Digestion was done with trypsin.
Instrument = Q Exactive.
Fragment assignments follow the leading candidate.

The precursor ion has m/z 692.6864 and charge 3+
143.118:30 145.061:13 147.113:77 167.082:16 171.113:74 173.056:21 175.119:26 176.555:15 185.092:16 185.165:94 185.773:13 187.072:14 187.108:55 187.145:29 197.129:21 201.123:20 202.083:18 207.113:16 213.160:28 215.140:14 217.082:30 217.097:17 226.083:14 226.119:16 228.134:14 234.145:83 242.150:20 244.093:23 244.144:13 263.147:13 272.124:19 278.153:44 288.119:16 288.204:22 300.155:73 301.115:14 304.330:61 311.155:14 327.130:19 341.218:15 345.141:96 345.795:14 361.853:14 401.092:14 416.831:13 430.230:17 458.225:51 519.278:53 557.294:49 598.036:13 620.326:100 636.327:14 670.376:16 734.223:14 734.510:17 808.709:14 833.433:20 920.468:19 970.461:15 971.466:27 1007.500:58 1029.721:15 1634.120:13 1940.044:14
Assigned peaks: 147.113: y1; 217.082: b2; 234.145: y2; 272.124: int VGD; 288.119: int TGE; 301.115: int GDQ; 327.130: b3-H2O; 341.218: int QIV; 345.141: b3; 430.230: a4; 458.225: b4; 519.278: y5; 557.294: b5; 620.326: y6; 670.376: b6; 833.433: y8; 920.468: y9; 1007.500: y10
Shortlist:
* TDQIVIVGDQSSNVTGEVSK [almost certain]
Mods: none | Formula: C86H146N24O35 | Calculated monoisotopic mass: 2075.0382 Da | Matched intensity: 41% | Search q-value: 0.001 | Order taken from the database: T1-D2, V7-Q10, N13-V14, G16-V18